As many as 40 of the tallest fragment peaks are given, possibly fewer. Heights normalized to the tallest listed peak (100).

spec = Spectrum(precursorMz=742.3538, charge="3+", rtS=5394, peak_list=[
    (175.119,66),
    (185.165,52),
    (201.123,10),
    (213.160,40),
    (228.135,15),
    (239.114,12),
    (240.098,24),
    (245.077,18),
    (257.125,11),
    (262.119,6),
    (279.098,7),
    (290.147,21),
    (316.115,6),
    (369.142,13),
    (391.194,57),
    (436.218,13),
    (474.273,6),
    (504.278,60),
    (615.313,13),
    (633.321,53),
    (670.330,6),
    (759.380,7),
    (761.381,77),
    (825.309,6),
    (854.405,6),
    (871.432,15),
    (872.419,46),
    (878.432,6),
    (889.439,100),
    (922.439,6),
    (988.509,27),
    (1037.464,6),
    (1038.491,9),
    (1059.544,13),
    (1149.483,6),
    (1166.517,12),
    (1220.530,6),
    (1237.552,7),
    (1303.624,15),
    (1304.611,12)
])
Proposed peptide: VIFNGNNYDEAVQQELTDR
Probability: 0.99
PTMs: none | Error: -0.0 ppm | Matched intensity: 88% | Cleavages seen: 14 of 18 | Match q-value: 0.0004 | Protein match: GS catalytic domain-containing protein (GLNN, B8CGK1) | Residues: 444-462 | Order not fixed by the main ion series: V1-I2, F3-N4, G5-N7
Fragment ions: 175.119 = y1, 185.165 = a2, 213.160 = b2, 228.135 = int(VQ), 245.077 = int(DE), 257.125 = int(QQ), 262.119 = int(FN), 279.098 = int(YD), 290.147 = y2, 316.115 = int(DEA), 391.194 = y3, 436.218 = y7-H2O++, 474.273 = b4, 504.278 = y4, 615.313 = y5-H2O, 633.321 = y5, 759.380 = b7, 761.381 = y6, 871.432 = y7-H2O, 872.419 = y7-NH3, 889.439 = y7, 922.439 = b8, 988.509 = y8, 1037.464 = b9, 1059.544 = y9, 1149.483 = b10-NH3, 1166.517 = b10, 1220.530 = b11-NH3, 1237.552 = b11, 1303.624 = y11

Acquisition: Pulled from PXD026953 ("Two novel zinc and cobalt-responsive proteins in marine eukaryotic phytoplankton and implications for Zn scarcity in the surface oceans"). The study asks how marine diatoms respond at the proteome level to scarce zinc and cobalt, and identifies two Zn/Co responsive proteins (ZCRP-A and ZCRP-B). In this dataset, Thalassiosira pseudonana cultures grown with added zinc (no cobalt) or with a range of added cobalt (no zinc) were analysed by label-free global proteomics. The sample: organism: Thalassiosira pseudonana; strain: CCMP1335; material: whole cells; treatment: cobalt added (no zinc); time: log phase; medium: EDTA-buffered trace metal seawater medium. Proteins were cut into peptides with trypsin. Spectra from Q Exactive.